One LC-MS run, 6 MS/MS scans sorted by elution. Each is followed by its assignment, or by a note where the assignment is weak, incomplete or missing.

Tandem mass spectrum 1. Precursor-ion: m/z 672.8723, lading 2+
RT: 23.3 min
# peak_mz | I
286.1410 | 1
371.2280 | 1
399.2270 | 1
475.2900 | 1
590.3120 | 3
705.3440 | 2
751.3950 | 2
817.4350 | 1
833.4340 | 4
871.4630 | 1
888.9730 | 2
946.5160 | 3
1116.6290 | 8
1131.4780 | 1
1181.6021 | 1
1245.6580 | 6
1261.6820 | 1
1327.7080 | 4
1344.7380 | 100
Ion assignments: y(4) 475.2900, y(5) 590.3120, y(6) 705.3440, y(7) 833.4340, y(8) 946.5160, y(10) 1116.6290, y(11) 1245.6580, b(3) 286.1410, b(4) 399.2270, b(11)-NH3 1181.6021, a(4) 371.2280, parent 1344.7380
Best match: VEGLIKDN[Deamidated]NLTK, 95%
Modified residues: deamidation on N8
Precursor mass error: +0.3 ppm
Precursor neutral mass: 1343.730 Da

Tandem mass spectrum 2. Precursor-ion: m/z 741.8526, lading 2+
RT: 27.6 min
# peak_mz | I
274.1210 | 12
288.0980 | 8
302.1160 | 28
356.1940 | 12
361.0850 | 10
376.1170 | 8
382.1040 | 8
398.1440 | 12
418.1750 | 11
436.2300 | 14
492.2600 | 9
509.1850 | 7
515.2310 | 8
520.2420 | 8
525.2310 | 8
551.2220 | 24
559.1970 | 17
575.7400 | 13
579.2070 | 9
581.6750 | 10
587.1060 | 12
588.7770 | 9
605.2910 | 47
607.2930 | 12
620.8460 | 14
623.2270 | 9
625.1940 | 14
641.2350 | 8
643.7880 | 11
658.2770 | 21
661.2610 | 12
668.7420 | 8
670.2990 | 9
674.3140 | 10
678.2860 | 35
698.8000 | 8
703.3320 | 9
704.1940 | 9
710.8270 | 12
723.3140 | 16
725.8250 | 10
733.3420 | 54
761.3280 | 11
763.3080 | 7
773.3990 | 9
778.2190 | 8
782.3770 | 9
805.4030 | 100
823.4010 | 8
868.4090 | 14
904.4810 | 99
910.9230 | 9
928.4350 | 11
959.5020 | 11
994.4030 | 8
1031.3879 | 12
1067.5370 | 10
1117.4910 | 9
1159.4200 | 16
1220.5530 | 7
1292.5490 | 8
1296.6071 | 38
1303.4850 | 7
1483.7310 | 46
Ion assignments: y(6) 605.2910, y(8) 805.4030, y(9) 904.4810, y(10) 1067.5370, y(12) 1296.6071, b(2) 302.1160, b(5) 678.2860, b(3)-H2O 398.1440, b(5)-NH3 661.2610, b(6)-H2O 761.3280, a(2) 274.1210, parent-NH3++ 733.3420
Best match: WDNYVTVSNADAK, 99%
Modified residues: none
Precursor mass error: +8.1 ppm
Precursor neutral mass: 1481.691 Da
Specificity: one end was not made by the enzyme

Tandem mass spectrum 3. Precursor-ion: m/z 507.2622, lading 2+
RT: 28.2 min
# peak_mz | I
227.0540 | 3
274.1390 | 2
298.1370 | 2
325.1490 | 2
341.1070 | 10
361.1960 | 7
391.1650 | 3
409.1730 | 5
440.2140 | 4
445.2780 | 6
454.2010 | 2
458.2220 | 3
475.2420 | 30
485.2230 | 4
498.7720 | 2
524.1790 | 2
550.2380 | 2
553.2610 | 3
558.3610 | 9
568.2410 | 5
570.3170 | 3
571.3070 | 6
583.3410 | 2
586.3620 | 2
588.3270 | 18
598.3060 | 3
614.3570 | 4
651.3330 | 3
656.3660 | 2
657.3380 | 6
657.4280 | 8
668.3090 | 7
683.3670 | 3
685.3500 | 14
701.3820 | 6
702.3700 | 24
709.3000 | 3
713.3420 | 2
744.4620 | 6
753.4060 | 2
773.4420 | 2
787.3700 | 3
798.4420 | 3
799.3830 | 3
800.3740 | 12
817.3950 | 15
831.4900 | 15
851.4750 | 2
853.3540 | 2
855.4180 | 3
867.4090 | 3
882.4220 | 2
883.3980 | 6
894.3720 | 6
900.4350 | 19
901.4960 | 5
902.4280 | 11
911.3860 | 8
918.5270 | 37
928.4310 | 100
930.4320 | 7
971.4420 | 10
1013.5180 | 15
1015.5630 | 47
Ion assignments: y(2) 361.1960, y(3) 475.2420, y(4) 588.3270, y(5) 702.3700, y(6) 817.3950, y(7) 900.4350, y(4)-H2O 570.3170, y(5)-NH3 685.3500, y(6)-H2O 799.3830, y(6)-NH3 800.3740, y(7)-H2O 882.4220, b(4)-NH3 409.1730, parent 1013.5180
Best match: LT[Dehydrated]DNINWR, 90%
Modified residues: dehydration on T2
Precursor mass error: +0.8 ppm
Precursor neutral mass: 1012.510 Da

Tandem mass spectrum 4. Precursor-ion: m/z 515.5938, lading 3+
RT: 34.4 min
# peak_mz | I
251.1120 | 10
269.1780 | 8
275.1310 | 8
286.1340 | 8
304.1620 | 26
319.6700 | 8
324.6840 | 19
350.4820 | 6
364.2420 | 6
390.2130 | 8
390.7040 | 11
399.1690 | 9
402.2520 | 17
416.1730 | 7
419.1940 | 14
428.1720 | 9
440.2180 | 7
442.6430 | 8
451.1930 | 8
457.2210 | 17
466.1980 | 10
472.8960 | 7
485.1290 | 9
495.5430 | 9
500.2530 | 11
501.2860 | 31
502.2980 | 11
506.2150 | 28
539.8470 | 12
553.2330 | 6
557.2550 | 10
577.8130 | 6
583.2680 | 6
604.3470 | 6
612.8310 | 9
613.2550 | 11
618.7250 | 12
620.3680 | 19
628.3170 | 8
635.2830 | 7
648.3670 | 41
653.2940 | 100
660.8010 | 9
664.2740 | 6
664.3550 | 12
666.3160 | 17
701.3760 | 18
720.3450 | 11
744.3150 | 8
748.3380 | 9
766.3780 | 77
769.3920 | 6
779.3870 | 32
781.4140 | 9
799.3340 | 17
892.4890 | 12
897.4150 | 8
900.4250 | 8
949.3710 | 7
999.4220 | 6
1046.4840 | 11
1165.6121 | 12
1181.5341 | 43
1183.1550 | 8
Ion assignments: y(2) 304.1620, y(3) 419.1940, y(4) 506.2150, y(5) 653.2940, y(6) 766.3780, y(7) 897.4150, y(9) 1181.5341, b(4) 501.2860, b(5) 648.3670, b(5)++ 324.6840, b(6) 779.3870, b(7) 892.4890, y(5)-H2O 635.2830, a(5) 620.3680, internal HFM 416.1730, internal HHFM 553.2330
Best match: LIHHFMLFSDER, 99%
Modified residues: none
Precursor mass error: -0.6 ppm
Precursor neutral mass: 1543.760 Da
Specificity: one end was not made by the enzyme

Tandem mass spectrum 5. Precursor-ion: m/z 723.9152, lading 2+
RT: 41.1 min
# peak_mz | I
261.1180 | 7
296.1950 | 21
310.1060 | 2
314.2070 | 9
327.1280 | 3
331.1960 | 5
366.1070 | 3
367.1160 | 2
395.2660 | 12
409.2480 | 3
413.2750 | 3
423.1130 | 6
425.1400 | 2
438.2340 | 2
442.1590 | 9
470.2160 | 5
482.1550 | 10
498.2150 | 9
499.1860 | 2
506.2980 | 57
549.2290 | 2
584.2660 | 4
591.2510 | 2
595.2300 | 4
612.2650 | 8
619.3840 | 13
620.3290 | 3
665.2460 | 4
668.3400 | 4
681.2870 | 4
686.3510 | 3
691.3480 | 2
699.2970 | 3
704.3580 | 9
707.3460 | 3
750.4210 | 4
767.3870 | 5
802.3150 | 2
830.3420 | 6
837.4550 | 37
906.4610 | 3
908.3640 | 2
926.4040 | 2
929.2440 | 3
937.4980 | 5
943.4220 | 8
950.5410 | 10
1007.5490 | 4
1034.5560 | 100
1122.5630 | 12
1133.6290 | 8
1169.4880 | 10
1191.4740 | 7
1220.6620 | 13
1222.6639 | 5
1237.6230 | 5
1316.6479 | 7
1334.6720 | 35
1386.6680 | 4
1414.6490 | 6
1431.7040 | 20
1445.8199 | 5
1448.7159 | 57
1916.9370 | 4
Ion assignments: y(3) 331.1960, y(7) 767.3870, y(9) 937.4980, y(10) 1034.5560, y(11) 1133.6290, y(12) 1220.6620, b(3) 314.2070, b(4) 413.2750, b(3)-H2O 296.1950, b(4)-H2O 395.2660
Best match: ILSVPVASTFTPSK, 90%
Modified residues: none
Precursor mass error: +2.0 ppm
Precursor neutral mass: 1445.816 Da
Specificity: one end was not made by the enzyme

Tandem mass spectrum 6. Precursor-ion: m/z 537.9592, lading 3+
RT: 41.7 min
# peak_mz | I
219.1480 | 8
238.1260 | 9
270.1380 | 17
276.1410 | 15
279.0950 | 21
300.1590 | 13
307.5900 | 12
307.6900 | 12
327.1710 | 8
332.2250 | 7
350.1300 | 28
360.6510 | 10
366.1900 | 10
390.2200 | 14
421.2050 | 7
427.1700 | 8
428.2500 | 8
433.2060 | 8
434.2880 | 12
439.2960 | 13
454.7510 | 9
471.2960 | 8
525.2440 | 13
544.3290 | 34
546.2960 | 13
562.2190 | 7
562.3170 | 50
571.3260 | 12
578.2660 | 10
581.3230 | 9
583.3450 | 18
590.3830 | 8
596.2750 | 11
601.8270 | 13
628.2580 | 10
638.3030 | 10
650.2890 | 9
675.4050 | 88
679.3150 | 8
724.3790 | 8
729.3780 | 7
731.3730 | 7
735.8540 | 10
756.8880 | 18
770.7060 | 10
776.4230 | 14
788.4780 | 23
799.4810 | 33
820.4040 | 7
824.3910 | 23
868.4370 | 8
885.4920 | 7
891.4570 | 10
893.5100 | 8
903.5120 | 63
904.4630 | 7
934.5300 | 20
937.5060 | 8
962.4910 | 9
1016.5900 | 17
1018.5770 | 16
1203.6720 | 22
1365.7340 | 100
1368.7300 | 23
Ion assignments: y(2) 332.2250, y(4) 562.3170, y(5) 675.4050, y(6) 788.4780, y(7) 903.5120, y(8) 1016.5900, y(9)++ 544.3290, y(10)++ 601.8270, y(11) 1365.7340, y(12)++ 756.8880, b(4) 525.2440, b(5) 596.2750, b(7) 824.3910, y(7)-H2O 885.4920, b(5)-H2O 578.2660, b(12)-H2O++ 724.3790, a(2) 219.1480, internal YD 279.0950
Best match: VFYDAIDIIETK[Carbamidomethyl]K, 65%; VFYDAIDIIETKK[Carbamidomethyl], 5%
These differ only in where the modification sits.
Precursor neutral mass: 1610.856 Da

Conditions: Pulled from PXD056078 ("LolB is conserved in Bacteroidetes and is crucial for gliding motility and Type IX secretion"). Origin (species): Flavobacterium johnsoniae. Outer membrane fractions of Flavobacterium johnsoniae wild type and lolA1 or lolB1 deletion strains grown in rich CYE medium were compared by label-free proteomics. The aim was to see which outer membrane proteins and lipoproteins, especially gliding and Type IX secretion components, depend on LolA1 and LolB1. The proteins were cleaved with trypsin. Instrument = timsTOF Pro.